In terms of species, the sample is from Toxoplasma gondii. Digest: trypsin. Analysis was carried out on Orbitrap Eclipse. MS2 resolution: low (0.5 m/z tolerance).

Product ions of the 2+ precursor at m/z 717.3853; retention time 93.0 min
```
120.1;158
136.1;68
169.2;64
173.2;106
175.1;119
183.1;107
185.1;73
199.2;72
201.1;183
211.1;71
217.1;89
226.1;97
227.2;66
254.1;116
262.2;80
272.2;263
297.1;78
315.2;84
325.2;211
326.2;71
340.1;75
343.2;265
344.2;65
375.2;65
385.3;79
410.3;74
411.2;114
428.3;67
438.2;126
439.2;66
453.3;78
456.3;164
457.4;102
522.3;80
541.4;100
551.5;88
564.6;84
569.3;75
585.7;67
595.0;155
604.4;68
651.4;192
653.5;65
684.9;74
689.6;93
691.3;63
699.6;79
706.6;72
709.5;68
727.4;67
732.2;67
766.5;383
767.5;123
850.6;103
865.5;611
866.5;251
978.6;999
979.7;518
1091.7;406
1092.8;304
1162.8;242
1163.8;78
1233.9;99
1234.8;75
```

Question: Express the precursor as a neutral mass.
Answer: Computed: 1432.756 Da. Method: (m/z − 1.00728) × 2.

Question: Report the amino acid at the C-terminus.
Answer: Arginine, i.e. R.

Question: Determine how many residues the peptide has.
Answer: 13 amino acid residues.

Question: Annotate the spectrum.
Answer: 120.1 imm(F), 173.2 a2, 175.1 y1, 183.1 b2-H2O, 201.1 b2, 254.1 b3-H2O, 262.2 y2, 272.2 b3, 315.2 a4, 325.2 b4-H2O, 343.2 b4, 375.2 y3, 428.3 a5, 438.2 b5-H2O, 456.3 b5, 522.3 y4, 541.4 a6, 551.5 b6-H2O, 569.3 b6, 651.4 y5, 766.5 y6, 767.5 y6 iso1, 865.5 y7, 866.5 y7 iso1, 978.6 y8, 979.7 y8 iso1, 1091.7 y9, 1092.8 y9 iso1, 1162.8 y10, 1163.8 y10 iso1, 1233.9 y11, 1234.8 y11 iso1

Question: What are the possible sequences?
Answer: EAAAILVDEFLSR (confidence 99%)

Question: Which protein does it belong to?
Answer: RNA pseudouridine synthase superfamily protein (TGME49_306660, S8EVM2), residues 4039 to 4051.

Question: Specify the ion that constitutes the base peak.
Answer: The annotation at m/z 978.6 is y8, which stands for the last 8 residues (LVDEFLSR), charge 1+.

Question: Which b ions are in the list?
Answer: b2, b3, b4, b5 and b6.

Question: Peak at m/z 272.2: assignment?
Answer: mz=272.2; ion=b3; description=the first 3 residues (EAA), charge 1+